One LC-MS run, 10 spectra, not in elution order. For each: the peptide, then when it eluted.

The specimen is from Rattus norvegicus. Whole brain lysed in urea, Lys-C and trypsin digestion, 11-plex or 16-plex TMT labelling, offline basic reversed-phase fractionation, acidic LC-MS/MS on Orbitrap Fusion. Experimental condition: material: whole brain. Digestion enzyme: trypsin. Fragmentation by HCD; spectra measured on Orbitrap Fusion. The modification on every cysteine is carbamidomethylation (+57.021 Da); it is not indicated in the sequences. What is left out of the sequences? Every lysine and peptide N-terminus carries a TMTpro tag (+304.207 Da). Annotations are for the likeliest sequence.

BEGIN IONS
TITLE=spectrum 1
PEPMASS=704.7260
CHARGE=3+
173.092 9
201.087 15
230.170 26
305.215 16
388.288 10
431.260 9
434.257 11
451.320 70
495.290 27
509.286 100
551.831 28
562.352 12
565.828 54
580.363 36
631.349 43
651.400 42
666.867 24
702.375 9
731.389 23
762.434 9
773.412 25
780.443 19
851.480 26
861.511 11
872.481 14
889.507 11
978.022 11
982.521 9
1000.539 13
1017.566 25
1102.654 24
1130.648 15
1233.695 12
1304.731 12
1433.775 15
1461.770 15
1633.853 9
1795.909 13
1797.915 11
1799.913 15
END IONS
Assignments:
y1 +K	451.320
y2 +E	580.363
y3 +A	651.400
y4 +E	780.443
y5 +A	851.480
y6 +M	982.521
b1 +E	434.257
b5	889.507
b6 +Q	1017.566
b6^2	509.286
b7 +L	1130.648
b7^2	565.828
b8^2 +M	631.349
b9^2 +A	666.867
b10 +E	1461.770
b10^2	731.389
y2-H2O	562.352
y4-H2O	762.434
y9-H2O	1304.731
b3-NH3	702.375
b4-NH3	773.412
b5-NH3	872.481
b6-NH3	1000.539
a5	861.511
a7	1102.654
a10	1433.775
internal-EA-CO	173.092
internal-EA	201.087
cleaved tag	305.215
Proposed peptide: EREAVQLMAEAEK (confidence 99%)
tR = 46.7 min

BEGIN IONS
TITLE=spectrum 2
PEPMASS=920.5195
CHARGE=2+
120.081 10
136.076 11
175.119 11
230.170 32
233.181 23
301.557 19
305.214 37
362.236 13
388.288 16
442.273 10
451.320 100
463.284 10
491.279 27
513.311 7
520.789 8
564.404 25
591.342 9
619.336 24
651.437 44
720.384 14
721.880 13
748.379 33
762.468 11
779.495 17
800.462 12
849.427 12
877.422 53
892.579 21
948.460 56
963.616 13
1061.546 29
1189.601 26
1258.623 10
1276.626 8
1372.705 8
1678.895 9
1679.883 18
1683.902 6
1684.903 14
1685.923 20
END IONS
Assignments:
y1 +K	451.320
y2 +L	564.404
y3 +S	651.437
y4 +Q	779.495
y5 +L	892.579
y6 +A	963.616
b1 +G	362.236
b2 +E	491.279
b3 +Q	619.336
b4 +E	748.379
b5 +E	877.422
b6 +A	948.460
b7 +L	1061.546
b8 +Q	1189.601
b9 +S	1276.626
y4-NH3	762.468
b9-H2O	1258.623
a2	463.284
a3	591.342
a4	720.384
a5	849.427
cleaved tag	305.214
Proposed peptide: GEQEEALQSLK (confidence 99%)
tR = 41.8 min

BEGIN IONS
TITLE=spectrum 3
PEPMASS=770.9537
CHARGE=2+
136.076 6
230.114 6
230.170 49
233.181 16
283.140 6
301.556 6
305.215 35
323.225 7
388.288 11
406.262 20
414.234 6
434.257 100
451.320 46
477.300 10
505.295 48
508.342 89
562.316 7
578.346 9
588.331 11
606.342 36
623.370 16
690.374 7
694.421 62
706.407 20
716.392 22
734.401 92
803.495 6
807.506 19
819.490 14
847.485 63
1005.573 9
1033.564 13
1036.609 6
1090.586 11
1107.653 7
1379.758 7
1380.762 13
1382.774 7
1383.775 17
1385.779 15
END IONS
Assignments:
y1 +K	451.320
y2 +G	508.342
y3 +W	694.421
y4 +L	807.506
y6 +TQ	1036.609
y7 +A	1107.653
b1 +E	434.257
b2 +A	505.295
b3 +T	606.342
b4 +Q	734.401
b5 +L	847.485
b6 +W	1033.564
b7 +G	1090.586
b3-H2O	588.331
b4-H2O	716.392
a1	406.262
a2	477.300
a3	578.346
a4	706.407
a5	819.490
a6	1005.573
internal-TQ	230.114
internal-ATQL	414.234
cleaved tag	305.215
Proposed peptide: EATQLWGK (confidence 99%)
tR = 43.1 min

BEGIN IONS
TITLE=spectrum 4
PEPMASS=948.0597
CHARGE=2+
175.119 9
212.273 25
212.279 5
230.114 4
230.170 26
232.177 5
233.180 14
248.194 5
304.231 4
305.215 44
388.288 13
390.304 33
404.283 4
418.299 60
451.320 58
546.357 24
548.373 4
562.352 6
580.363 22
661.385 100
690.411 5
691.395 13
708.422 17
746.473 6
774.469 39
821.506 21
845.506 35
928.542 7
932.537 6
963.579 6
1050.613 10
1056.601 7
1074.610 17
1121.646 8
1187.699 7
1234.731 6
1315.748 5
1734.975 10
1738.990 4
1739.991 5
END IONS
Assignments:
y1 +K	451.320
y2 +E	580.363
y3 +Q	708.422
y4 +L	821.506
y6 +TQ	1050.613
y7 +A	1121.646
y8 +L	1234.731
b1 +L	418.299
b2 +Q	546.357
b3 +D	661.385
b4 +L	774.469
b5 +A	845.506
b7 +TQ	1074.610
b8 +L	1187.699
b9 +Q	1315.748
y2-H2O	562.352
y3-H2O	690.411
y3-NH3	691.395
y5-NH3	932.537
b6-H2O	928.542
b7-H2O	1056.601
a1	390.304
a4	746.473
internal-TQ	230.114
cleaved tag	305.215
Proposed peptide: LQDLATQLQEK (confidence 99%)
tR = 62.6 min

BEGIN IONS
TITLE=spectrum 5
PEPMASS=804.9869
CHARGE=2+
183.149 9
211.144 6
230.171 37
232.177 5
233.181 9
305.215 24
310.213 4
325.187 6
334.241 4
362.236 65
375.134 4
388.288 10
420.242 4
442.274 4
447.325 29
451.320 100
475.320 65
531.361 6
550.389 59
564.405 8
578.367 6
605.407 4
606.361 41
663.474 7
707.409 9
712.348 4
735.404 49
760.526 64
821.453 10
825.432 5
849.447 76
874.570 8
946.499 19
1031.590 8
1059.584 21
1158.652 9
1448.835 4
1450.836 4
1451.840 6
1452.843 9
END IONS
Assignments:
y1 +K	451.320
y2 +V	550.389
y3 +I	663.474
y4 +P	760.526
y5 +N	874.570
b1 +G	362.236
b2 +I	475.320
b3 +M	606.361
b4 +E	735.404
b5 +N	849.447
b6 +P	946.499
b7 +I	1059.584
b8 +V	1158.652
a1	334.241
a2	447.325
a3	578.367
a4	707.409
a5	821.453
a7	1031.590
internal-PI-CO	183.149
internal-PI	211.144
internal-PIV	310.213
internal-NPI	325.187
internal-MEN	375.134
cleaved tag	305.215
Proposed peptide: GIMENPIVK (confidence 99%)
tR = 52.3 min

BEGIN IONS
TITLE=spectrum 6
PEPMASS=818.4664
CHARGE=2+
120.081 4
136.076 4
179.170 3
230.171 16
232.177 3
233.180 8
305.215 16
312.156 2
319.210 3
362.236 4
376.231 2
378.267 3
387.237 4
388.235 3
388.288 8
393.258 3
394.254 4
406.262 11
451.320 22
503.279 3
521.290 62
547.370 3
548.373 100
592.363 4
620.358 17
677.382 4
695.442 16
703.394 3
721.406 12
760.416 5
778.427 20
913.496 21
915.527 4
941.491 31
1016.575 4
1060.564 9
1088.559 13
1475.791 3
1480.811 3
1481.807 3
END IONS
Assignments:
y1 +K	451.320
y2 +P	548.373
y3 +F	695.442
y5 +GY	915.527
y6 +T	1016.575
b1 +T	406.262
b2 +D	521.290
b3 +V	620.358
b4 +T	721.406
b5 +G	778.427
b6 +Y	941.491
b7 +F	1088.559
b2-H2O	503.279
b4-H2O	703.394
b5-H2O	760.416
a1	378.267
a3	592.363
a6	913.496
a7	1060.564
Imm-F	120.081
Imm-Y	136.076
cleaved tag	305.215
Proposed peptide: TDVTGYFPK (confidence 99%)
tR = 48.8 min

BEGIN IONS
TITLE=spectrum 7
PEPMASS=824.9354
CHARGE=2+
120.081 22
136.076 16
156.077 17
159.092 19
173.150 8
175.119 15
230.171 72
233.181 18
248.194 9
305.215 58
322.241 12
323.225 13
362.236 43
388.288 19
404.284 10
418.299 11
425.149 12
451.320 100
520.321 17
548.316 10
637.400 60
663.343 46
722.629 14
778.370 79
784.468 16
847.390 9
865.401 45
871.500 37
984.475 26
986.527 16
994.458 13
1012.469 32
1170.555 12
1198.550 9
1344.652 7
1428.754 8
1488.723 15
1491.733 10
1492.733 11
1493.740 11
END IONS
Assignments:
y1 +K	451.320
y2 +W	637.400
y3 +F	784.468
y4 +S	871.500
y5 +D	986.527
b1 +G	362.236
b2 +W	548.316
b3 +D	663.343
b4 +D	778.370
b5 +S	865.401
b6 +F	1012.469
b7 +W	1198.550
b5-H2O	847.390
b6-H2O	994.458
a2	520.321
a6	984.475
a7	1170.555
Imm-F	120.081
Imm-W	159.092
cleaved tag	305.215
Proposed peptide: GWDDSFWK (confidence 99%)
tR = 61.4 min

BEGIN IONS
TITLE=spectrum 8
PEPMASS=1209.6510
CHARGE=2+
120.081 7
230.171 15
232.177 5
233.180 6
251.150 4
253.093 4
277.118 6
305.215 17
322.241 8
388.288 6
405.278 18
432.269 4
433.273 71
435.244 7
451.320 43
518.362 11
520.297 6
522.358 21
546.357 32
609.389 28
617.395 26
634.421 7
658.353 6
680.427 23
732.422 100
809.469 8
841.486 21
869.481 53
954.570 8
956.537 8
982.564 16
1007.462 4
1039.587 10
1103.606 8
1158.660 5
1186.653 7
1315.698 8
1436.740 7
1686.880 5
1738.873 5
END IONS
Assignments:
y1 +K	451.320
y2 +A	522.358
y3 +S	609.389
y4 +A	680.427
y5 +E	809.469
y6 +F	956.537
y7 +F	1103.606
y10 +GFE	1436.740
y12 +HL	1686.880
b1 +Q	433.273
b2 +L	546.357
b3 +A	617.395
b4 +D	732.422
b5 +H	869.481
b6 +L	982.564
b7 +G	1039.587
b8 +F	1186.653
b9 +E	1315.698
b9^2	658.353
b12 +FFE	1738.873
a1	405.278
a2	518.362
a5	841.486
a6	954.570
a8	1158.660
internal-HL	251.150
internal-DH	253.093
internal-FE	277.118
Imm-F	120.081
cleaved tag	305.215
Proposed peptide: QLADHLGFEFFEASAK (confidence 99%)
tR = 75.2 min

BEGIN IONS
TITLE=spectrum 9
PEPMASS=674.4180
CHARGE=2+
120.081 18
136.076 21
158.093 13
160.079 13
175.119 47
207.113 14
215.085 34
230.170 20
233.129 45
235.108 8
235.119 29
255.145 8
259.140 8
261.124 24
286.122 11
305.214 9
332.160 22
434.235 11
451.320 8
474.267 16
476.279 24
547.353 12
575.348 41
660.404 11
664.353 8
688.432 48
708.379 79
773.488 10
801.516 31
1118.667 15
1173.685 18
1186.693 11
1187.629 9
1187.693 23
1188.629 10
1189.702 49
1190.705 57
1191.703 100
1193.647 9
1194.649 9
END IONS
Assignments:
y1 +R	175.119
y4 +GTT	434.235
y6 +LI	660.404
y7 +I	773.488
b2 +GN	476.279
b3 +V	575.348
b4 +I	688.432
b5 +L	801.516
y1-NH3	158.093
y2-NH3	259.140
a3	547.353
cleaved tag	305.214
Proposed peptide: GNVILIGTTR (confidence 99%)
tR = 42.4 min

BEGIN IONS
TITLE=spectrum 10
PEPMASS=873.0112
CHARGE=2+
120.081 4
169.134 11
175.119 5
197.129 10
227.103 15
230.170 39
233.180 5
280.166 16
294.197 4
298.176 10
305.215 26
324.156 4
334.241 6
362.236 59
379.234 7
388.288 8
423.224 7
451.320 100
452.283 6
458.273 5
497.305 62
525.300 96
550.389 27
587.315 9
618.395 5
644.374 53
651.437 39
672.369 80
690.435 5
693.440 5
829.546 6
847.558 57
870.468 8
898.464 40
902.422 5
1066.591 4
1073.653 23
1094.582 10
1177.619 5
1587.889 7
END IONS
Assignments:
y1 +K	451.320
y2 +V	550.389
y3 +T	651.437
y5 +PV	847.558
y7 +PE	1073.653
b1 +G	362.236
b2 +Y	525.300
b3 +F	672.369
b5 +PE	898.464
b7 +PV	1094.582
y5-H2O	829.546
b8-H2O	1177.619
a1	334.241
a2	497.305
a3	644.374
a5	870.468
a7	1066.591
internal-PV-CO	169.134
internal-PV	197.129
internal-PE	227.103
internal-PVT-H2O	280.166
internal-PVT	298.176
internal-PEP	324.156
internal-PEPV	423.224
Imm-F	120.081
cleaved tag	305.215
Proposed peptide: GYFPEPVTVK (confidence 99%)
tR = 56.0 min